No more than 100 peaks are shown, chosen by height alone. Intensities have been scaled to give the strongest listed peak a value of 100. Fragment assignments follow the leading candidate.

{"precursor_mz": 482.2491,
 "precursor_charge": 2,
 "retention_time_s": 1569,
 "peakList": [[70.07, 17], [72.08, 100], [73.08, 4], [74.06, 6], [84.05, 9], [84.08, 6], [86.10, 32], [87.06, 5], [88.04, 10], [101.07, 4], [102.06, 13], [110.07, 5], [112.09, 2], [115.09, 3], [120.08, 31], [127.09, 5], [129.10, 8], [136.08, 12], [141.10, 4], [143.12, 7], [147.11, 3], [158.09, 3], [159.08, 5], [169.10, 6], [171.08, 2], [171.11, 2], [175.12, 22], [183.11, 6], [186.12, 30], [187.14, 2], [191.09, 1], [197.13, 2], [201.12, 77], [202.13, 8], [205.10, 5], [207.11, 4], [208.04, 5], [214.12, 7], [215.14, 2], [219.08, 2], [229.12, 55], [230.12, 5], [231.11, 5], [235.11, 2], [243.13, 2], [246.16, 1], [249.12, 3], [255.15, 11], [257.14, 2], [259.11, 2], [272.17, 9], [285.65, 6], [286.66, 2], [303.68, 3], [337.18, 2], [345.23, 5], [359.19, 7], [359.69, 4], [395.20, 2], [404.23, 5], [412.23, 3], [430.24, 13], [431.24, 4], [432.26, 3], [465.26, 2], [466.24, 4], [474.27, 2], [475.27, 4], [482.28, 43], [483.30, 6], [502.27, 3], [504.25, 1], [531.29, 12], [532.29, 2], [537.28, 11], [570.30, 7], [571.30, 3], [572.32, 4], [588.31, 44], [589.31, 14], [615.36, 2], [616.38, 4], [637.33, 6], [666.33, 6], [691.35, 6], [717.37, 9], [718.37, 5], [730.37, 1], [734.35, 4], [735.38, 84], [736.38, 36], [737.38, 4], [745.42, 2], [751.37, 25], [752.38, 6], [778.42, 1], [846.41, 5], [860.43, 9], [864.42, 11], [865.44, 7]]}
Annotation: {"175.12": "y1 +R", "272.17": "y2 +P", "430.24": "y4 +GT", "531.29": "y5 +T", "588.31": "y6 +G", "735.38": "y7 +F", "864.42": "y8 +E", "229.12": "b2 +VE", "158.09": "y1-NH3", "255.15": "y2-NH3", "412.23": "y4-H2O", "207.11": "y4-NH3^2+", "257.14": "y5-H2O^2+", "570.30": "y6-H2O", "285.65": "y6-H2O^2+", "717.37": "y7-H2O", "359.19": "y7-H2O^2+", "846.41": "y8-H2O", "201.12": "a2", "159.08": "GT internal", "205.10": "FG internal", "70.07": "immonium P", "72.08": "immonium V", "74.06": "immonium T", "84.05": "immonium E-H2O", "102.06": "immonium E", "112.09": "immonium R-NH3", "120.08": "immonium F", "73.08": "immonium V isotope", "202.13": "a2 isotope", "230.12": "b2 isotope", "359.69": "y7-H2O^2+ isotope", "431.24": "y4 isotope", "532.29": "y5 isotope", "589.31": "y6 isotope", "718.37": "y7-H2O isotope", "736.38": "y7 isotope", "737.38": "y7 2nd isotope"}
Proposed sequence: VEFGTGTPR (0.99)
Chemical formula: C42H66N12O14
Explained intensity: 64%
Backbone bonds with an ion: 7 of 8
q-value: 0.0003
Protein match: Flagellar brake protein YcgR (ycgR, A0A1R1J6E0)
Protein positions: 96-104
Precursor neutral mass: 962.484 Da
Stretches of unproven order: G6-T7

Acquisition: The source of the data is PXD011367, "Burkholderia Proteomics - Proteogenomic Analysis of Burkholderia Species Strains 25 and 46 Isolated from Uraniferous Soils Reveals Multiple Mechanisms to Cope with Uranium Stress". Species of origin: Burkholderia sp. H5.7(2011). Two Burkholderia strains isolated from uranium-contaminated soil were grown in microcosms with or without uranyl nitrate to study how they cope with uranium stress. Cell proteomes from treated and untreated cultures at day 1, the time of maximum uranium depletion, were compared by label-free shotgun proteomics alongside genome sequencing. Recorded for this sample: strain: SRS-46; genome: SAMN08567954; material: cells; treatment: untreated (no uranium); dose: 0 µM uranium; time: 1 day; medium: 4 M medium with 0.04% yeast extract. The protease here was trypsin. The mass spectrometer was Q Exactive.